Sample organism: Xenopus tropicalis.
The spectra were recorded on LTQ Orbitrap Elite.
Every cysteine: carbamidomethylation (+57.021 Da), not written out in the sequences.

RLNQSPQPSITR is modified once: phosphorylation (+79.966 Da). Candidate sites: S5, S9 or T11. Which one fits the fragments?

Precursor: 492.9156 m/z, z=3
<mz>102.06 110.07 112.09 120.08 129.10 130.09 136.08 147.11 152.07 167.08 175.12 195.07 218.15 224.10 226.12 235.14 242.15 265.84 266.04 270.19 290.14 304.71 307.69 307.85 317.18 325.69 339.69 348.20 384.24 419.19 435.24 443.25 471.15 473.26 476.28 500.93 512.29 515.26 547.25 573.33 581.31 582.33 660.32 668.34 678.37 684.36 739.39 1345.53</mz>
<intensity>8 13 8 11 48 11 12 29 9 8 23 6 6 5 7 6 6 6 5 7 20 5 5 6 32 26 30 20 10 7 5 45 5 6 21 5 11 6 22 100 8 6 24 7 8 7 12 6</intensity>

ion(s): y4 at 476.28 and y5 at 573.33 | fits: S5 | does not fit: S9. The observation of y4 at 476.28 and y5 at 573.33 is consistent with S5 and inconsistent with T11. Site = S5; peptide = RLNQS(ph)PQPSITR.

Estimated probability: 0.99
Marked peaks: 112.09 -> Imm-R-NH3, 175.12 -> y1, 270.19 -> b2, 339.69 -> b6-H3PO4^2+, 384.24 -> b3, 476.28 -> y4, 512.29 -> b4, 547.25 -> y9^2+, 573.33 -> y5, 581.31 -> b5-H3PO4, 678.37 -> b6-H3PO4, 684.36 -> y6-NH3